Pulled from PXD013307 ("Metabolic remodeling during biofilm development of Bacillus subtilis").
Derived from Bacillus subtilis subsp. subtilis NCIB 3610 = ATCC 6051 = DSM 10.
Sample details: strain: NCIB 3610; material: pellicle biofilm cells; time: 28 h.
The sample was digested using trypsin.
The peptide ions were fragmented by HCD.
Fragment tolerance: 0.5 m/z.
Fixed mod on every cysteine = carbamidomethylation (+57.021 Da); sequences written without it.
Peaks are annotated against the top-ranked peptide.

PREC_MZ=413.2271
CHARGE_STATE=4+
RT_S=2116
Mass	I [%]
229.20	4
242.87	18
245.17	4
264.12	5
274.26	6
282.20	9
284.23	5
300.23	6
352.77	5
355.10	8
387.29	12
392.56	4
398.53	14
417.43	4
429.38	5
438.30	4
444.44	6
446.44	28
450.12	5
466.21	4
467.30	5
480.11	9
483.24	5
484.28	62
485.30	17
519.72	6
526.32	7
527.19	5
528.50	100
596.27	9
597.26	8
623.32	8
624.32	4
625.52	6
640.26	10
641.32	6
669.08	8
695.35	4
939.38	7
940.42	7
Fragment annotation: y8++ = 480.11, y9++ +P = 528.50, y10+++ +H = 398.53, y11++ +G = 625.52, y12++ +S = 669.08, y12+++ = 446.44, y13+++ +L = 484.28
Top hit: EALSGHPAWLSGLRR
Assignment confidence: 0.99
Modifications: none | Calculated monoisotopic mass: 1648.8798 Da | Matched intensity: 51% | Bond coverage: 6 of 14 | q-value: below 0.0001 | Organism: Bacillus subtilis | Measured neutral mass: 1648.879 Da | Residues the ladder does not order: E1-A2, A8-R15